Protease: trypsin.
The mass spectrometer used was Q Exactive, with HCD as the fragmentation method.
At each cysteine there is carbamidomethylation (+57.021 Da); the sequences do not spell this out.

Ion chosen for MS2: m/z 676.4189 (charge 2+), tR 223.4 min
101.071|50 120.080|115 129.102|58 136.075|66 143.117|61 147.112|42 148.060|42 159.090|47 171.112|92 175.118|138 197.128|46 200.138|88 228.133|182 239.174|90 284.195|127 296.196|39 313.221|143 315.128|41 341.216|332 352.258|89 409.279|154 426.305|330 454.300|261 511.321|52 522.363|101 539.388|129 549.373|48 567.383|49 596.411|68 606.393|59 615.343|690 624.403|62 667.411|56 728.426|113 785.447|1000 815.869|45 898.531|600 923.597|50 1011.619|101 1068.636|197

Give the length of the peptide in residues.
Its length is 13 residues.

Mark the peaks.
y1 at 175.12; y5 at 615.34; y6 at 728.43; y7 at 785.45; y8 at 898.53; y9 at 1011.62; y10 at 1068.64; b2 at 171.11; b3 at 284.20; b4 at 341.22; b5 at 454.30; b6 at 567.38; b7 at 624.40; b6-H2O at 549.37; b7-H2O at 606.39; a2 at 143.12; a4 at 313.22; a5 at 426.31; a6 at 539.39; a7 at 596.41; p-H2O++ at 667.41; int GLG at 228.13

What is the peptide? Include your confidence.
LGLGLLGIPTLER
Conf.: very strong

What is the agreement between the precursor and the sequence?
Calculation gives m/z 676.4190, hence an error of -0.2 ppm.